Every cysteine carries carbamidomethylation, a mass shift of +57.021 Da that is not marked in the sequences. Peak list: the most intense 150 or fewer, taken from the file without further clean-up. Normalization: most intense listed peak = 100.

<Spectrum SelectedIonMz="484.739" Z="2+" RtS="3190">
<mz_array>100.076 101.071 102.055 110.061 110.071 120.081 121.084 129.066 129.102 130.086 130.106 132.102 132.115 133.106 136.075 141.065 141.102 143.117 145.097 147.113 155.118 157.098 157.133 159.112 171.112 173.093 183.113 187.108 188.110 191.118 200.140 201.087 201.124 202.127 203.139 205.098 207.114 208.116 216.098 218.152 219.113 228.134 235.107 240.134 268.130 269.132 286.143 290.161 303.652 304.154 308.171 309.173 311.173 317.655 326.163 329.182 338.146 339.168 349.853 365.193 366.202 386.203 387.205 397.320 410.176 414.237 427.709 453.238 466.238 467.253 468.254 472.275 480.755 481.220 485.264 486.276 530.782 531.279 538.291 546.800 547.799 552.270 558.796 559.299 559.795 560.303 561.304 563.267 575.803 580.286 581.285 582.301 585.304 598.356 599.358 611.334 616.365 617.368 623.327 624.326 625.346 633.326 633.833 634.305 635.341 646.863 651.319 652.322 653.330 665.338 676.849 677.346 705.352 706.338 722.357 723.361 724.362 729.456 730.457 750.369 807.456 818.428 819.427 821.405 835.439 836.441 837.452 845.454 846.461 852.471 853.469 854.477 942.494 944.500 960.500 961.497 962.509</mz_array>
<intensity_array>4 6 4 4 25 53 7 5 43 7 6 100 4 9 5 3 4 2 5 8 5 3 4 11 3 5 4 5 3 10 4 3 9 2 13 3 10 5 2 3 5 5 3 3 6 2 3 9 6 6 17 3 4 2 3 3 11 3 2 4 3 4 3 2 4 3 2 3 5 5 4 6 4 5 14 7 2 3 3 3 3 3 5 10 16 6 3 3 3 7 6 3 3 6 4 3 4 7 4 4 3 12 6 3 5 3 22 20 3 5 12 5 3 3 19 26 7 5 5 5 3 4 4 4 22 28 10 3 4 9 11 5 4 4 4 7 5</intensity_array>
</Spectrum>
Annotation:
y_1 +K	147.11
y_4 +PID	472.28
y_5 +Y	635.34
y_6 +D	750.37
y_7 +A	821.41
b_2 +FA	219.11
y_1-18	129.10
y_1-17	130.09
a_2	191.12
F immonium	120.08
Y immonium	136.08
F immonium iso1	121.08
y_1-18 iso1	130.11
Sequences that fit:
* FADYPIDK | highly likely
Mods: none
Theoretical neutral mass: 967.4651 Da
Intensity explained: 16%
Cleavages seen: 5 of 7
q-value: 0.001
Residues whose order the peaks leave open: P5-D7
Probably co-isolated: AVHGTNAALKEVGAL/3 at m/z 484.27, with y_1 132.10, b_2 171.11, y_2 203.14, b_3 308.17, b_4 365.19, b_5 466.24, b_6 580.29, y_6 616.37, b_7 651.32, b_8 722.36, y_7 729.46, b_9 835.44

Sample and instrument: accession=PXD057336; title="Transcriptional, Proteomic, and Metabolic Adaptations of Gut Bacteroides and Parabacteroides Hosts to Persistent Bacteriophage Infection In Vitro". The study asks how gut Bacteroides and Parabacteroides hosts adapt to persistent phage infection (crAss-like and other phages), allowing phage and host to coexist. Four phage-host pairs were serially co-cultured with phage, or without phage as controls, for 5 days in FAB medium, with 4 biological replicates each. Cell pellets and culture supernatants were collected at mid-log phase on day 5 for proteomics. Protease for the digest: trypsin. The mass spectrometer used was Orbitrap Exploris 480, with HCD as the fragmentation method.